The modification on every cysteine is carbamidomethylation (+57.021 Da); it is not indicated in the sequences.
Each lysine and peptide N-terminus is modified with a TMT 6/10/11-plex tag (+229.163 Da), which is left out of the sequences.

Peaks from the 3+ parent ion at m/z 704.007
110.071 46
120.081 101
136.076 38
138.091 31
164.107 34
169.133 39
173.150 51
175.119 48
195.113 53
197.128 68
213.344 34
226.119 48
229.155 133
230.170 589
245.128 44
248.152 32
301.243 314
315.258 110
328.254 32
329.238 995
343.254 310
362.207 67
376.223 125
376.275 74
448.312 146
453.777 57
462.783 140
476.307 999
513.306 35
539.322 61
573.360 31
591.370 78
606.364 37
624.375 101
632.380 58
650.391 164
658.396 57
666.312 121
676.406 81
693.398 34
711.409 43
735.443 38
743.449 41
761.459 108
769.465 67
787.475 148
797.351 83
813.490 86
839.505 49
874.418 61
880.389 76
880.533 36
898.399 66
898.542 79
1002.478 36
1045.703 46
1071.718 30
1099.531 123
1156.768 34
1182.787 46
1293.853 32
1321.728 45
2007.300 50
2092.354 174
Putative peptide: CFEMTIPQFQNFYR, fairly confident
Chemical formula: C94[13C]4H141N22[15N]O25S2
Calculated monoisotopic mass: 2109.0015 Da
Matched intensity: 20%
Bonds covered: 7 of 13
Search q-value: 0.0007
Taxon: Homo sapiens
Measured neutral mass: 2108.999 Da
Identified fragments: 175.119 [y1+ +R]; 874.418 [y6+]; 1002.478 [y7+ +Q]; 1099.531 [y8+ +P]; 666.312 [b3+ +CFE]; 797.351 [b4+ +M]; 898.399 [b5+ +T]; 880.389 [b5-H2O+]; 362.207 [a1+]; 120.081 [imm. F]; 136.076 [imm. Y]; 230.170 [tag ion]

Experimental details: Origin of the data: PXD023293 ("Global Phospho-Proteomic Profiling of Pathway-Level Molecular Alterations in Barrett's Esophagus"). The sample was prepared from Homo sapiens. Pilot study mapping proteome and phosphoproteome changes in Barrett's esophagus lesions versus paired adjacent normal squamous tissue and biopsies from non-Barrett's patients. Two cohorts of ten biopsies each (discovery, deeply fractionated; validation, shallow) were TMT-multiplexed, with phosphopeptide enrichment. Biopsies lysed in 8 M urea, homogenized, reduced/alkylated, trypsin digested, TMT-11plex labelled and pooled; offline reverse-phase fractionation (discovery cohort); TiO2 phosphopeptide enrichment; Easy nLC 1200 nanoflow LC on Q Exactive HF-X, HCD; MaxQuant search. Sample details: material: esophageal biopsy; multiplexed: Barrett's esophagus, paired adjacent normal and non-Barrett's control biopsies. Digestion enzyme: trypsin. Spectrometer: Q Exactive HF-X. These are deconvoluted peaks, so an ion of higher charge, the precursor included, can appear at its 1+ m/z.